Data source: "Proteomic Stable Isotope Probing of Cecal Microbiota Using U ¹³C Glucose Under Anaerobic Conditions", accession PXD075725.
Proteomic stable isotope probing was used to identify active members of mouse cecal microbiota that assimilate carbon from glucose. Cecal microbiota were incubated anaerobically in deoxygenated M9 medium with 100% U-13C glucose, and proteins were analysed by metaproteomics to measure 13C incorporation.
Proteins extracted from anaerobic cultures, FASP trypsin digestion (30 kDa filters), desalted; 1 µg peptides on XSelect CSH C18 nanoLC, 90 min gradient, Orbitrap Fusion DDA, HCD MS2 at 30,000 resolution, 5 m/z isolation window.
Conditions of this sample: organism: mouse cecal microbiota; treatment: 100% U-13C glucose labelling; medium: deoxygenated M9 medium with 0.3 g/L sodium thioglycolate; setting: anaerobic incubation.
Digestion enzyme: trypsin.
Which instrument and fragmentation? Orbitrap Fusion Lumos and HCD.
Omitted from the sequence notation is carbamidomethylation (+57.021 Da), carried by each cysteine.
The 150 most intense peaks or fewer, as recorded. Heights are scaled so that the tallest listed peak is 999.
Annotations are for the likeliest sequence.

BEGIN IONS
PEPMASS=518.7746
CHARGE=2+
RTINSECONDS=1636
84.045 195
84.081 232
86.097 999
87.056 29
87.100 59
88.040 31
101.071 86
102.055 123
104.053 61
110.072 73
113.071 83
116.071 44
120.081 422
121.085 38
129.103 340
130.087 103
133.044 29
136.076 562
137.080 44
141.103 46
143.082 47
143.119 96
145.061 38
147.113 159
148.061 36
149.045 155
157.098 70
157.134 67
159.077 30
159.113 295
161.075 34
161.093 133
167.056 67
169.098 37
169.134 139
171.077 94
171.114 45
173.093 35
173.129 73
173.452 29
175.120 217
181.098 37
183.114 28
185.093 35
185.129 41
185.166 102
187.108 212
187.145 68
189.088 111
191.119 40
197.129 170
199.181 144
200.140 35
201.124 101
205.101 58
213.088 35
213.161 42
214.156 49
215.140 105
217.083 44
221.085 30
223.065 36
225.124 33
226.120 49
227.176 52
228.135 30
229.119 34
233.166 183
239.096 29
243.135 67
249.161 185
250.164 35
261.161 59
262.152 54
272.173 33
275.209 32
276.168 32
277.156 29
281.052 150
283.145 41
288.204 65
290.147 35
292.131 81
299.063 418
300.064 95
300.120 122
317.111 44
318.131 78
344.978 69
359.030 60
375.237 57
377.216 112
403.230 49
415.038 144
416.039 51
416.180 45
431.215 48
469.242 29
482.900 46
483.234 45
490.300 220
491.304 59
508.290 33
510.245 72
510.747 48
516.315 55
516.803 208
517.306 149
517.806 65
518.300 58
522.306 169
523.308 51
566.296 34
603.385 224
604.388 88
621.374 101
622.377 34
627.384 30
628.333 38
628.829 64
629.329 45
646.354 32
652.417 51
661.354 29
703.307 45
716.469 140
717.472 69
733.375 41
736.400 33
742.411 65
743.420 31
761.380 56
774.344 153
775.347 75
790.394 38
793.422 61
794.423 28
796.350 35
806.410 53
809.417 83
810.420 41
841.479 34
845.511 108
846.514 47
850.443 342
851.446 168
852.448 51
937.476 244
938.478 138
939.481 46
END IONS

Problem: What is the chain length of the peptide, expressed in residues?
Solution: Residue count: 10.

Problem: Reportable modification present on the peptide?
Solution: None to report.

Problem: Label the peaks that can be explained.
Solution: 86.097 = imm. L/I | 87.100 = imm. L/I isotope | 88.040 = imm. D | 120.081 = imm. F | 121.085 = imm. F isotope | 159.113 = a2 | 169.098 = b2-H2O | 175.120 = y1 | 187.108 = b2 | 226.120 = b3-H2O | 262.152 = y2 | 317.111 = int(SGGD) | 375.237 = y3 | 416.180 = b5 | 469.242 = y9 2+ | 522.306 = y4 | 523.308 = y4 isotope | 621.374 = y5 | 622.377 = y5 isotope | 736.400 = y6 | 793.422 = y7 | 794.423 = y7 isotope | 850.443 = y8 | 851.446 = y8 isotope | 852.448 = y8 2nd isotope | 937.476 = y9 | 938.478 = y9 isotope | 939.481 = y9 2nd isotope

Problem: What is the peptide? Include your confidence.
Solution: VSGGDVFLSR
Certainty: very strong